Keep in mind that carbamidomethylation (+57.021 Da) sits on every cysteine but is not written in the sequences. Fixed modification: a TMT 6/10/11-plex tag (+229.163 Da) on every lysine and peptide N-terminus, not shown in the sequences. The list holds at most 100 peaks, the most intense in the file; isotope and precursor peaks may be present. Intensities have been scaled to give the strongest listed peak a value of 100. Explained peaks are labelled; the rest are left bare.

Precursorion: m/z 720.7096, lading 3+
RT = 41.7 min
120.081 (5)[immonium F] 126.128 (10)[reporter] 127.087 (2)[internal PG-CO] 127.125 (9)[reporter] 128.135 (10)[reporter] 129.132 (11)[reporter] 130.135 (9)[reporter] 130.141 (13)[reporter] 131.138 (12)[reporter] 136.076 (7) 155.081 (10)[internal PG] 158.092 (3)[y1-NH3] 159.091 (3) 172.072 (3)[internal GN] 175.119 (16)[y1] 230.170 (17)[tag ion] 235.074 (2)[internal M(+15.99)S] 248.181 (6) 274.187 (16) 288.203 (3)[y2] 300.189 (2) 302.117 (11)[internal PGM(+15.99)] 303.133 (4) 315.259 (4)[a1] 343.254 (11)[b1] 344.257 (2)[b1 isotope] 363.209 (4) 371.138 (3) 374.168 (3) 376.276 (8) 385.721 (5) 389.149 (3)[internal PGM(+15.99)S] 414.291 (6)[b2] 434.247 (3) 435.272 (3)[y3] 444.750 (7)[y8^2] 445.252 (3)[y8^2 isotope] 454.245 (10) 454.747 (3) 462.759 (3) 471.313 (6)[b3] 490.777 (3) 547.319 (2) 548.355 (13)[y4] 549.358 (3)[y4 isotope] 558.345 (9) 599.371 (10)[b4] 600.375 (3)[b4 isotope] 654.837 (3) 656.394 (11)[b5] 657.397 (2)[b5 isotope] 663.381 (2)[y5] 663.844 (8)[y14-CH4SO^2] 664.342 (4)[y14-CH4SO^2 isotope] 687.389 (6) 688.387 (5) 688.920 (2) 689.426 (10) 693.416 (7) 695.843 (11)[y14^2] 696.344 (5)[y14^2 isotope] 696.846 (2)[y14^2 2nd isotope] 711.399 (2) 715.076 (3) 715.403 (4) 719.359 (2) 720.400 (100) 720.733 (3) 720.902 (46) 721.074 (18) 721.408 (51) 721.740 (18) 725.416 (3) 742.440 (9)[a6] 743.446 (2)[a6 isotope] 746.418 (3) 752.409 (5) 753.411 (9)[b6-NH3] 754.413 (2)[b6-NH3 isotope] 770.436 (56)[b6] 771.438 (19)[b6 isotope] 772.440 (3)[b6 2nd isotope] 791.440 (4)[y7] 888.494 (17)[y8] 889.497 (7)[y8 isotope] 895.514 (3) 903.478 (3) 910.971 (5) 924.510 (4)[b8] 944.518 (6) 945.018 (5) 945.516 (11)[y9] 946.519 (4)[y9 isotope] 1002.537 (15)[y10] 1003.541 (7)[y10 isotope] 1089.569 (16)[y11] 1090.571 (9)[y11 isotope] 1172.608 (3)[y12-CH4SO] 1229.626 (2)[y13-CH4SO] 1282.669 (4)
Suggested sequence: LAGQGNPGM(+15.99)SGGPAGDLFLR
Probability: 0.99
Formula: C90[13C]4H151N26[15N]O29S
Calculated mass: 2159.0996 Da
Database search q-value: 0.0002
Source protein: J domain-containing protein (DQK91_14940, A0A6P1ZGH8)
Position in protein: 206-225
Organism: Oceanidesulfovibrio marinus
Residues the ladder does not order: P7-G8, A14-G15

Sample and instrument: The sample was obtained from Oceanidesulfovibrio marinus. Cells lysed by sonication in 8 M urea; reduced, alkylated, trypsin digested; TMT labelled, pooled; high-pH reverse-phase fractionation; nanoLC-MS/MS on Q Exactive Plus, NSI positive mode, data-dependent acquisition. Experimental condition: run type: fraction series; strain: CS1; material: cells. Digest: trypsin. Setup: Q Exactive Plus, HCD.